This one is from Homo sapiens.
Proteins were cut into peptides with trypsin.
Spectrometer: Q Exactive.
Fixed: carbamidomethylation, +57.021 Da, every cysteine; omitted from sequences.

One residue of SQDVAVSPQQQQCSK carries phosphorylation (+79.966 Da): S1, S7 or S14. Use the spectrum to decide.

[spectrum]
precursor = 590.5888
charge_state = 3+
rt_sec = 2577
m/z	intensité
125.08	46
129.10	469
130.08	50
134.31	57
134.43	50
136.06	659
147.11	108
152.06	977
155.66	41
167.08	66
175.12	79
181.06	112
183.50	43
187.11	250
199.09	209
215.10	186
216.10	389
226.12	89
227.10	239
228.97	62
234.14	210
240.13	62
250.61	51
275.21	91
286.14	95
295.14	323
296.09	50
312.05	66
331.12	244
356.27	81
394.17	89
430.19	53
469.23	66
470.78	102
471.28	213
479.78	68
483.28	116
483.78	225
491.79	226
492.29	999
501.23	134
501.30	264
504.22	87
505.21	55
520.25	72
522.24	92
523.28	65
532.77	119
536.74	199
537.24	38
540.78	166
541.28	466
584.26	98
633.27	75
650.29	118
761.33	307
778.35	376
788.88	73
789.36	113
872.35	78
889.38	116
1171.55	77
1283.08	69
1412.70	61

Supporting ion data: b2 at 216.10, b3 at 331.12 and b5 at 501.23. Fit: S7, not S1. Agreement with y2 at 234.14, y5 at 650.29 and y6 at 778.35 is found for S7 but not for S14. The modification is on S7: SQDVAVS(+79.97)PQQQQCSK.

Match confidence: 0.99
Fragment matches:
y1 +K: 147.11
y2 +S: 234.14
y3 +C: 394.17
y4 +Q: 522.24
y5 +Q: 650.29
y6 +Q: 778.35
b2 +SQ: 216.10
b3 +D: 331.12
b4 +V: 430.19
b5 +A: 501.23
y1-H2O: 129.10
y4-H2O: 504.22
y4-NH3: 505.21
y5-NH3: 633.27
y6-NH3: 761.33
y7-NH3: 889.38
y9-H3PO4(2+): 536.74
y10-H3PO4: 1171.55
DVA internal: 286.14